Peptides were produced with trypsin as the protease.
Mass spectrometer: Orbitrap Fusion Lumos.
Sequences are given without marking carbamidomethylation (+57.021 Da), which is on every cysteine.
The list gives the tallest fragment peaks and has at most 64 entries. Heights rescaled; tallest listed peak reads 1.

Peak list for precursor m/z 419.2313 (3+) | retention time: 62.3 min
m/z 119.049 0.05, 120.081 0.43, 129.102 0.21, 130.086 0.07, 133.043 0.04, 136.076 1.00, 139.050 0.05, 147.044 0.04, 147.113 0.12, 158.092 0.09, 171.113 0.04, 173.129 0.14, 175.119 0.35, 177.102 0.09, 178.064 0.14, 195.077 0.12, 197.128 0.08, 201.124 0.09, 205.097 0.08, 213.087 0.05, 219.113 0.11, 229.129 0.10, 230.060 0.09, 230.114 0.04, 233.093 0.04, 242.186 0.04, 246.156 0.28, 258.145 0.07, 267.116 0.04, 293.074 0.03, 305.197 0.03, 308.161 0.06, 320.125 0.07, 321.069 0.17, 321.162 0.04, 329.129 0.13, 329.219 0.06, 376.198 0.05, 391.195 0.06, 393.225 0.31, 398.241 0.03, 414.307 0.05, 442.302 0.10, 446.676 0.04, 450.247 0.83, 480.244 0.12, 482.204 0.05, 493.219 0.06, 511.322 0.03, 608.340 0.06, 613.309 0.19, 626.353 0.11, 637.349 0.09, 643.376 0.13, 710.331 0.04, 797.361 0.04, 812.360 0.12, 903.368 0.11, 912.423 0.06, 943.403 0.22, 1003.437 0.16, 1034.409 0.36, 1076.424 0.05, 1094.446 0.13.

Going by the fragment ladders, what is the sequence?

Precursor at m/z 419.2313 and 3+, hence neutral mass 1254.672 Da.

With water plus a proton (19.018) as the starting point, the y ladder from the C-terminus reads:
y1 175.119: +156.101 = R
y2 246.156: +71.037 = A
y3 393.225: +147.069 = F
y4 450.247: +57.022 = G
y5 613.309: +163.062 = Y
From the final y ion to the full peptide (MH+): 642.37 = a gap, left open

b-ion series, N-terminus onward, starting at 1.007 (a proton):
b2 242.186: +241.179 = a gap (could be K + L/I, in either order)
b3 329.219: +87.033 = S
b4 442.302: +113.083 = L/I
b6 643.376: +201.074 = a gap (could be N + S, in either order)

From these steps alone: <gap 241.179>SL<gap 201.074>YGFAR. I and L are not distinguished.

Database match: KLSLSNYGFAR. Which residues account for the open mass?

241.179 Da is KL, whose residues add up to 241.179.
201.074 Da is SN, whose residues add up to 201.075.
Peptide mass: 1254.672 Da (calculated).

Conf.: 0.99
Annotated peaks: [(175.119, "y1+ +R"), (246.156, "y2+ +A"), (393.225, "y3+ +F"), (450.247, "y4+ +G"), (613.309, "y5+ +Y"), (242.186, "b2+ +KL"), (329.219, "b3+ +S"), (442.302, "b4+ +L"), (643.376, "b6+ +SN"), (158.092, "y1-NH3+"), (229.129, "y2-NH3+"), (376.198, "y3-NH3+"), (710.331, "y6-NH3+"), (797.361, "y7-NH3+"), (511.322, "b5-H2O+"), (626.353, "b6-NH3+"), (414.307, "a4+"), (173.129, "LS-CO internal"), (177.102, "GF-CO internal"), (201.124, "LS internal"), (205.097, "GF internal"), (219.113, "FA internal"), (482.204, "NYGF internal"), (120.081, "immonium F"), (136.076, "immonium Y")]